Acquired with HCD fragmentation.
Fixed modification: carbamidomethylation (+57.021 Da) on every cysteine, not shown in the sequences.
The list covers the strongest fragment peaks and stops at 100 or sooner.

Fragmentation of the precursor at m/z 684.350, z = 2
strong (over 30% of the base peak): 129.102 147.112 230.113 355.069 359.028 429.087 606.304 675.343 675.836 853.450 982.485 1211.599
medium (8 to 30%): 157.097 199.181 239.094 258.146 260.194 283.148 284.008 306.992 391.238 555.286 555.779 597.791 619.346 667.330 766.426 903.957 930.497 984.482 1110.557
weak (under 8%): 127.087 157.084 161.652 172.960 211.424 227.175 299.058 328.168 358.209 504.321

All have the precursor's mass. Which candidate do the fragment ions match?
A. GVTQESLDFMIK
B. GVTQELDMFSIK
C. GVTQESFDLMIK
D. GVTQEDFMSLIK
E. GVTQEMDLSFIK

(C)

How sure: very likely, 90%
Annotation: [(129.102, "a2"), (147.112, "y1"), (157.097, "b2"), (230.113, "internal TQ"), (258.146, "b3"), (260.194, "y2"), (391.238, "y3"), (504.321, "y4"), (555.779, "y9 2+"), (597.791, "y10-NH3 2+"), (606.304, "y10 2+"), (619.346, "y5"), (675.343, "precursor-H2O 2+"), (675.836, "precursor-NH3 2+"), (766.426, "y6"), (853.450, "y7"), (982.485, "y8"), (1110.557, "y9"), (1211.599, "y10")]